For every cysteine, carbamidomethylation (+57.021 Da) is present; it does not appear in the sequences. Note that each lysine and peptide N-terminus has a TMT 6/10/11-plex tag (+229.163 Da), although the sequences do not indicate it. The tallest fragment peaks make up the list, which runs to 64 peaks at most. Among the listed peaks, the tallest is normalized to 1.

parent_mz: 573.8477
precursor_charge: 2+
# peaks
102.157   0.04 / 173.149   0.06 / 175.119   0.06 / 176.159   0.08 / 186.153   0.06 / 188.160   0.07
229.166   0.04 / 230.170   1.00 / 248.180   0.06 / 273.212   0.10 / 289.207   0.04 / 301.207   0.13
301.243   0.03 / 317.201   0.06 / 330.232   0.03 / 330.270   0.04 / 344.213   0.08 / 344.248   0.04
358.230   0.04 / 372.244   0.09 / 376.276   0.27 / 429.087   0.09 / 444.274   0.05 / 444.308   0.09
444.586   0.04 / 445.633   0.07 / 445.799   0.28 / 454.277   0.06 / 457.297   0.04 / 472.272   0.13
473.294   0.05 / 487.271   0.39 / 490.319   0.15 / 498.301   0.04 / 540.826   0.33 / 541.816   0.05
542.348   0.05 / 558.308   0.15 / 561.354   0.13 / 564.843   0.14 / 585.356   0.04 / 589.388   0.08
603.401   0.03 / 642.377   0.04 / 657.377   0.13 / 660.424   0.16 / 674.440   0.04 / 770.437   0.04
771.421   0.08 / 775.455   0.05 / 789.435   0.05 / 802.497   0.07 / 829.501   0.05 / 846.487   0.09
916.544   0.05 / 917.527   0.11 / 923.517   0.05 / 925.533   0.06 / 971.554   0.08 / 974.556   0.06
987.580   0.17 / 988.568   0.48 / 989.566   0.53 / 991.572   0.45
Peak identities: 230.17 tag ion; 273.21 a1; 301.21 b1; 344.25 a2; 372.24 b2; 376.28 y1; 473.29 y2-NH3; 487.27 b3; 490.32 y2; 558.31 b4; 564.84 precursor-H2O^2; 589.39 y3; 657.38 b5; 660.42 y4; 771.42 b6; 775.46 y5; 846.49 y6
Ranked matches: {"AADAVNK": "99%"}
Chemical formula: C44[13C]8H89N11[15N]2O15
Theoretical neutral mass: 1145.6810 Da
Intensity explained: 40%
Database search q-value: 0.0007

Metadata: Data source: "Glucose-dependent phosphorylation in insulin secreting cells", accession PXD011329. The sample material stems from Rattus norvegicus. The sample: strain: INS-1E; material: cell lysate; medium: Krebs-Ringer bicarbonate HEPES buffer; multiplexed conditions: high glucose 16.7 mM and low glucose 2.5 mM at 5, 30 and 60 min. The proteins had been digested by trypsin. The measurements were made on LTQ Orbitrap Elite.